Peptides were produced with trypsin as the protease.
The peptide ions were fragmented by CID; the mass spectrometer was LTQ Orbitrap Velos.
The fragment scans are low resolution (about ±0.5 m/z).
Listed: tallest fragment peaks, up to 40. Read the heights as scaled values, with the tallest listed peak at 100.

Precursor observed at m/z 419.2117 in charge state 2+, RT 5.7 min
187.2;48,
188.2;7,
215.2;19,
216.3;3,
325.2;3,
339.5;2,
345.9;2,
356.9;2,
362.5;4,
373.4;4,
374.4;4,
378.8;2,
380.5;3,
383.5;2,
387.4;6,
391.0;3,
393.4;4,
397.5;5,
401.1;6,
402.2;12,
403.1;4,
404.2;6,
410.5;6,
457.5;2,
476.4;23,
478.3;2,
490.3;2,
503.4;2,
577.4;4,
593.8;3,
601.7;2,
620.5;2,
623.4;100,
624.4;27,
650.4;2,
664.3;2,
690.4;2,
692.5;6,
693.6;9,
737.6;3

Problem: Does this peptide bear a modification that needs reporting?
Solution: Yes, the peptide carries oxidation on M3.

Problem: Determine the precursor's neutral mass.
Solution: Neutral mass = 2 × (m/z − 1.00728) = 836.409 Da.

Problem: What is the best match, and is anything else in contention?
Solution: TLM(ox)NTNK [85%]

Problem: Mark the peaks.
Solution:
187.2 → a2
215.2 → b2
476.4 → y4 or b4
577.4 → b5
623.4 → y5
624.4 → y5 isotope

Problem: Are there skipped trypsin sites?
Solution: Zero missed sites.